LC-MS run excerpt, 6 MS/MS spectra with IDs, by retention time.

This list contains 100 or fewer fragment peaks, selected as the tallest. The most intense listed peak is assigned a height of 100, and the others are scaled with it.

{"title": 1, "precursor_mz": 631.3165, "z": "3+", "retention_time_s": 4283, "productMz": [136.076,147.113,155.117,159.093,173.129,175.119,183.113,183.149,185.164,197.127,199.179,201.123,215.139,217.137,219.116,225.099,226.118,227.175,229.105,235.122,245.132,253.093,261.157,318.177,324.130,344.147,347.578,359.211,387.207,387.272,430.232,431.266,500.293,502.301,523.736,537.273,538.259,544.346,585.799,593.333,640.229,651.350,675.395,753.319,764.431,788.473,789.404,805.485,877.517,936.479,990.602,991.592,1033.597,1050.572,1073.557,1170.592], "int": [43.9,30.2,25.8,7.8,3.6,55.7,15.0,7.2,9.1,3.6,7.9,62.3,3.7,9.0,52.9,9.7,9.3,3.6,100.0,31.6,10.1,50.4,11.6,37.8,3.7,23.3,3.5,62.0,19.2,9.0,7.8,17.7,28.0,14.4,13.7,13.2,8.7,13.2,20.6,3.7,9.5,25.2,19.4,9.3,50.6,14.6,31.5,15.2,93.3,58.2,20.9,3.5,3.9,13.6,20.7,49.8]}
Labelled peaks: 175.119 y1 +R, 387.272 y3 +VL, 502.301 y4 +D, 789.404 y7 +TAD, 936.479 y8 +F, 537.273 y9++ +H, 1170.592 y10 +P, 585.799 y10++, 183.113 b2-CH4SO, 219.116 a2
Match: M[+15.9949]VSFAGLPHFTADDVLR (prob. 0.90)
Bond coverage: 7 of 16
Residues whose order the peaks leave open: M1-L7, T11-D13, V15-L16

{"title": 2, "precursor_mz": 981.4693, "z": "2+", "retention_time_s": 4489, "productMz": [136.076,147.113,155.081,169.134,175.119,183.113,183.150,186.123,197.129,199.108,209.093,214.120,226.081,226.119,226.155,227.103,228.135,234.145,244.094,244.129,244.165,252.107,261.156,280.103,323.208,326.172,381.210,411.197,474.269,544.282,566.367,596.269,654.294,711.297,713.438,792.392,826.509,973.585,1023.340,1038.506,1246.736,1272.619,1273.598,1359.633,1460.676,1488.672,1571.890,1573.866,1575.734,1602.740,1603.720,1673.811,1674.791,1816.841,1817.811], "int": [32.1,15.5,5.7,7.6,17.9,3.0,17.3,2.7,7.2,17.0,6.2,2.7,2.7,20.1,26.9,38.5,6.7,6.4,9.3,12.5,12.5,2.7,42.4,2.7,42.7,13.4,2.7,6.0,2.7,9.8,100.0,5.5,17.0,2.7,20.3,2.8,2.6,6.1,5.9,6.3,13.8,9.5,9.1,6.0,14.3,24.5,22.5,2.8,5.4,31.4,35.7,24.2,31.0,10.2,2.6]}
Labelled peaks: 147.113 y1 +K, 261.156 y2 +N, 474.269 y4 +NV, 411.197 b3 +[-17.0265]-QWL, 654.294 b5 +NE, 1038.506 b8 +IDR, 1272.619 b10 +YA, 1359.633 b11 +S, 1488.672 b12 +E, 1602.740 b13 +N, 244.129 y2-NH3, 280.103 b2-H2O, 136.076 Imm-Y
Match: [-17.0265]-QWLNEIDRYASENVNK (prob. 0.99)
Bond coverage: 9 of 15
Residues whose order the peaks leave open: Q1-L3, N4-E5, I6-R8, Y9-A10

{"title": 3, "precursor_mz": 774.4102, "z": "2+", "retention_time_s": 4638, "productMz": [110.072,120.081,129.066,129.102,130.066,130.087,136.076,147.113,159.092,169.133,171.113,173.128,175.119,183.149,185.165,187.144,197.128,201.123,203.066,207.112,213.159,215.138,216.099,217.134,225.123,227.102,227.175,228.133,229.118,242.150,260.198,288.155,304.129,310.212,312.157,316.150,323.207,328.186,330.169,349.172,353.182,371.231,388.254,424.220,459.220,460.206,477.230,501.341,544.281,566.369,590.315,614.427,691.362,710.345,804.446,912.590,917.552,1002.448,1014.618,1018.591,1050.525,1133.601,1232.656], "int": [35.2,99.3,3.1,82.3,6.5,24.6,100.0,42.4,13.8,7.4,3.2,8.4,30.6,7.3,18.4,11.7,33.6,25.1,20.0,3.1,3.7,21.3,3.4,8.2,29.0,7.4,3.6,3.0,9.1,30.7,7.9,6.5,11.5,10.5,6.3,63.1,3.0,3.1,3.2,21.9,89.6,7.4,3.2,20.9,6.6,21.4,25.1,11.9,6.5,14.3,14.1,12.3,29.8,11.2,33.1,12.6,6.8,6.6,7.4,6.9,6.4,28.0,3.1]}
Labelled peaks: 147.113 y1 +K, 349.172 y3 +SD, 477.230 y4 +Q, 590.315 y5 +I, 691.362 y6 +T, 804.446 y7 +L, 1133.601 y10 +DTL, 203.066 b2 +SD, 316.150 b3 +L, 129.102 y1-H2O, 130.087 y1-NH3, 459.220 y4-H2O, 460.206 y4-NH3, 288.155 a3, 328.186 internal DLV
Match: SDLVDTLLTIQSDK (prob. 0.99)
Bond coverage: 9 of 13
Residues whose order the peaks leave open: S1-D2, D5-L7, S12-D13

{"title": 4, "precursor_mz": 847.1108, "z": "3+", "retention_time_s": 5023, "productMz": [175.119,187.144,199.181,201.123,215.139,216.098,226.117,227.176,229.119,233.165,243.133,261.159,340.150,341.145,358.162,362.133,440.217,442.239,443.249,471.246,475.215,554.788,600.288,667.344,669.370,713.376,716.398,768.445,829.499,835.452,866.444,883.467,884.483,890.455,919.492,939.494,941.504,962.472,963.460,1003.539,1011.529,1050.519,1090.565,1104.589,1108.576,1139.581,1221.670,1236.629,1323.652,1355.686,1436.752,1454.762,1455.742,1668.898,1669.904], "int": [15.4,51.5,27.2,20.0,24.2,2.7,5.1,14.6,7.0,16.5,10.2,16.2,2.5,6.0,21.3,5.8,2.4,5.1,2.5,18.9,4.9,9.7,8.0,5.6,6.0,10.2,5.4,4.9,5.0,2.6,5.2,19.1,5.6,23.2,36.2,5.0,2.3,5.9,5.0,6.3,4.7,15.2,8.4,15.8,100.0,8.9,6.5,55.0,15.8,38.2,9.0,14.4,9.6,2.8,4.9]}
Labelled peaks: 442.239 y4, 669.370 y6 +NL, 768.445 y7 +V, 883.467 y8 +D, 1011.529 y9 +Q, 1108.576 y10 +P, 554.788 y10++, 1221.670 y11 +L, 227.176 b2 +IL, 471.246 b4 +ED, 713.376 b6 +LE, 866.444 y8-NH3, 1090.565 y10-H2O, 199.181 a2, 443.249 a4, 340.150 internal LED-H2O, 341.145 internal PQD, 358.162 internal LED, 440.217 internal PQDV, 667.344 internal PQDVNL
Match: ILEDLEIDYTLLPQDVNLTGHK (prob. 0.90)
Bond coverage: 10 of 21
Residues whose order the peaks leave open: E3-D4, L5-E6, I7-L11, N17-L18, T19-K22
Another precursor seems to contribute: TLNTLDLVTLVGGHTIGTAGC[+57.0215]GLVR [z=3] - 175.119 y1, 215.139 b2, 890.455 y9, 1003.539 y10, 1104.589 y11, 1355.686 y14, 1454.762 y15, 1668.898 y17

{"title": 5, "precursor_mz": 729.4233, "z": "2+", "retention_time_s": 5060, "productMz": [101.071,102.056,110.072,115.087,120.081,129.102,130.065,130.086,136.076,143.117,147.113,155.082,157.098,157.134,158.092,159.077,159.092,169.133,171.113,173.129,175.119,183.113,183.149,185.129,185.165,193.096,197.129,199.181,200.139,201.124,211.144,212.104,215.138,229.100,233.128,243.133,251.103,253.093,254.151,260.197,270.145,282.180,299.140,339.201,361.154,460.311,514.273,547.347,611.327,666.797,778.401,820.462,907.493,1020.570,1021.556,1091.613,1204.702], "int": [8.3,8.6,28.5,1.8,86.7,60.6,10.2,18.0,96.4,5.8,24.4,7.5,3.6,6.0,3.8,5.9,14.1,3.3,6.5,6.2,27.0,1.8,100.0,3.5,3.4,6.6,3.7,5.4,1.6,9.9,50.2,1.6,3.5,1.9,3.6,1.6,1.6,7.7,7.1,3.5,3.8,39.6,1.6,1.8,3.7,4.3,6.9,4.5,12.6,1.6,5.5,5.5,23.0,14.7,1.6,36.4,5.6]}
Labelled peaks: 147.113 y1 +K, 260.197 y2 +L, 460.311 y4 +SL, 547.347 y5 +S, 820.462 y7 +C[+57.0215]L, 907.493 y8 +S, 1020.570 y9 +I, 1091.613 y10 +A, 1204.702 y11 +I, 157.098 b2 +GV, 254.151 b3 +P, 130.086 y1-NH3, 129.102 a2, 282.180 internal PIA, 361.154 internal ISC[+57.0215]
Match: GVPIAISC[+57.0215]LSSLLK (prob. 0.99)
Bond coverage: 10 of 13
Residues whose order the peaks leave open: G1-V2, C8-L9, S11-L12

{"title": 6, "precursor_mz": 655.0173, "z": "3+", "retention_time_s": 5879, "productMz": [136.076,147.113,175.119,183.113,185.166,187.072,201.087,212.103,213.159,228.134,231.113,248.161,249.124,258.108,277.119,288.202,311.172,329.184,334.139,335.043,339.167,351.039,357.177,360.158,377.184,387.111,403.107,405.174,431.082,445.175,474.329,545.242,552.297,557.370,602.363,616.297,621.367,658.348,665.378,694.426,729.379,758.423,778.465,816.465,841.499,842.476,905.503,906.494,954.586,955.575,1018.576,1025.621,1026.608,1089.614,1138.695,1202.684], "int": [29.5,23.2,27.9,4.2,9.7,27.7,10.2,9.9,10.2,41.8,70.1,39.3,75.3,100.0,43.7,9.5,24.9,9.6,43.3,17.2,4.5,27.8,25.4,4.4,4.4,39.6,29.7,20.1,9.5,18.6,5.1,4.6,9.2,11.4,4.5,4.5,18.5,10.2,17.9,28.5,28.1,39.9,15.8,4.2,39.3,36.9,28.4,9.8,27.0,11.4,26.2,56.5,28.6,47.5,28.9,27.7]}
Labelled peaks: 147.113 y1 +K, 248.161 y2 +T, 474.329 y4 +LI, 621.367 y5 +M[+15.9949], 758.423 y6 +H, 1018.576 y8 +LF, 1089.614 y9 +A, 258.108 b3 +GAE, 405.174 b4 +F, 557.370 y5-CH4SO, 694.426 y6-CH4SO, 841.499 y7-CH4SO, 1025.621 y9-CH4SO, 1138.695 y10-CH4SO, 377.184 a4, 228.134 internal GAV, 334.139 internal FEG, 357.177 internal EGAV
Match: GAEFEGAVIALFHM[+15.9949]LITK (prob. 0.99)
Bond coverage: 9 of 17
Residues whose order the peaks leave open: G1-E3, E5-I9, L11-F12

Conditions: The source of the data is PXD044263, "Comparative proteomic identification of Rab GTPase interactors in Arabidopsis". Species of origin: Arabidopsis thaliana. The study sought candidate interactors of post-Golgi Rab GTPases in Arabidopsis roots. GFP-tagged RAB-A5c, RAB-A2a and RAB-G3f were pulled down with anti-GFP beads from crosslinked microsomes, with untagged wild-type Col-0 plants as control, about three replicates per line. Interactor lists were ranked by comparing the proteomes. Protease: trypsin. The instrument in this experiment was Q Exactive.